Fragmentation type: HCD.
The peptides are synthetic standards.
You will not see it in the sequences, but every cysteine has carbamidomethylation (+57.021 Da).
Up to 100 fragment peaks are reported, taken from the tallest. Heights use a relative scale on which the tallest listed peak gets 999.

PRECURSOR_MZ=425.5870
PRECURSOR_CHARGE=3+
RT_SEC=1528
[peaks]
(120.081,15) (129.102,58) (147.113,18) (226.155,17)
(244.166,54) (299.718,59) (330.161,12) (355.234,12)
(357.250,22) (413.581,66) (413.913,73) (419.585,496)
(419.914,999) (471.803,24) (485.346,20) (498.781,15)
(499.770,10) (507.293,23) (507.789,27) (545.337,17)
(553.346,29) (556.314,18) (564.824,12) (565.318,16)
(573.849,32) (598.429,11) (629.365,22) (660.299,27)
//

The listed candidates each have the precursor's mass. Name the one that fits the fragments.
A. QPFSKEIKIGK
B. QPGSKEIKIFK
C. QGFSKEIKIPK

Candidate C, QGFSKEIKIPK. Matched b and y fragment ions: 3 for A, 3 for B and 10 for C.

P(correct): 99%
Marked peaks: 120.081 = imm F, 129.102 = y1-H2O, 147.113 = y1, 226.155 = y2-H2O, 244.166 = y2, 299.718 = y5(2+), 330.161 = b6-H2O(2+), 355.234 = y6-H2O(2+), 357.250 = y3, 419.585 = prec-H2O(3+), 419.914 = prec-NH3(3+), 471.803 = y8(2+), 485.346 = y4, 507.293 = b9-H2O(2+), 507.789 = b9-NH3(2+), 545.337 = y9(2+), 556.314 = b10-NH3(2+), 564.824 = b10(2+), 573.849 = y10(2+), 598.429 = y5, 660.299 = b6-NH3